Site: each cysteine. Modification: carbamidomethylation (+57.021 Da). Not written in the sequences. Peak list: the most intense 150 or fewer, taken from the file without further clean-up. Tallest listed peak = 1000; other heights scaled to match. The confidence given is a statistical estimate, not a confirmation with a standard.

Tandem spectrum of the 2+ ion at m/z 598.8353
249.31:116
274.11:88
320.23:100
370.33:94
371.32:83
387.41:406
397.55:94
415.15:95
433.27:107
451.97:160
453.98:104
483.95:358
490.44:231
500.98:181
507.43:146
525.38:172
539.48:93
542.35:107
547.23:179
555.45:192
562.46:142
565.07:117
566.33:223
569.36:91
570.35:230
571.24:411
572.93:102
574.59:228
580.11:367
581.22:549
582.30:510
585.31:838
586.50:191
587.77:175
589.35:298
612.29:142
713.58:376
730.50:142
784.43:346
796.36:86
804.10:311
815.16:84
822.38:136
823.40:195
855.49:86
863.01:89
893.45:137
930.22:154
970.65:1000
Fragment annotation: 585.31 [y5] | 713.58 [y6] | 784.43 [y7] | 855.49 [y8] | 970.65 [y9] | 542.35 [y10^2+] | 612.29 [b6] | 822.38 [b8] | 893.45 [b9] | 586.50 [y5 isotope]
Potential peptides: {"LLDAAQPIAER": "99%"}
Elemental formula: C52H89N15O17
Error: -0.0 ppm
Explained intensity: 31%
Backbone bonds with an ion: 8 of 10
Protein: Deoxyhypusine hydroxylase-B (Os12g0626100, Q2QLW3)
Position in protein: 9-19
Species: Oryza sativa
Residues whose order the peaks leave open: P7-I8, E10-R11

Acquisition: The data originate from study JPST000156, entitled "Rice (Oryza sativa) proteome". The sample under study is from Oryza sativa. Tryptic digests of cultured rice cell proteins, optionally fractionated by SCX or IEF; nanoLC-MS/MS on an LTQ Orbitrap hybrid ion trap-orbitrap. Sample details: material: undifferentiated cultured cells; extract: tryptic digest; fraction: IEF fraction 1. Proteins were subjected to digestion with trypsin. The experiment used LTQ Orbitrap as its mass spectrometer. Expect fragment mass errors of up to 0.5 m/z.